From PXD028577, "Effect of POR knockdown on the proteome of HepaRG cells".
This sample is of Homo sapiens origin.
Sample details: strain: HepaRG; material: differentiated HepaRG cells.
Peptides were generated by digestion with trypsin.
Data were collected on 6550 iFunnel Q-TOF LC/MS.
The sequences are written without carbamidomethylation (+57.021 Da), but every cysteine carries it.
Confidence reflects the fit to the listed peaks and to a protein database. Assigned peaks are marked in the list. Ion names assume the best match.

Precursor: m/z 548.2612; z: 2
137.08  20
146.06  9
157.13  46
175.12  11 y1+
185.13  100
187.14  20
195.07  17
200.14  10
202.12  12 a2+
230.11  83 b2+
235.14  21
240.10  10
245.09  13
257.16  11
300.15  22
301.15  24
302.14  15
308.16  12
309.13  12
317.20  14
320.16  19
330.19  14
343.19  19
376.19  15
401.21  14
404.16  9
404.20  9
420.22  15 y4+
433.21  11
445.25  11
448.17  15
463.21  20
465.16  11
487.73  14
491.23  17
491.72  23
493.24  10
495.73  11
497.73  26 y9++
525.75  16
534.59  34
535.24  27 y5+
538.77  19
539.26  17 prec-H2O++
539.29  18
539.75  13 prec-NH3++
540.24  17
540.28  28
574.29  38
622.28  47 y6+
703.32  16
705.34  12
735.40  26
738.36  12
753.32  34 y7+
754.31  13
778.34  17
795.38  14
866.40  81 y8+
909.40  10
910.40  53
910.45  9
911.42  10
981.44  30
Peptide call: TQLMSDGTSR 0.99
Molecular formula: C42H74N14O18S
Calculated monoisotopic mass: 1094.5026 Da
Cleavages seen: 7 of 9
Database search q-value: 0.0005
Species: Homo sapiens
Observed mass: 1094.508 Da
Residues the ladder does not order: G7-S9
Likely co-fragmented peptide: IADGYEQAAR, charge 2, m/z 547.27; its peaks: b2+ at 185.13, b3+ at 300.15, y3+ at 317.20, y4+ at 445.25, y5+ at 574.29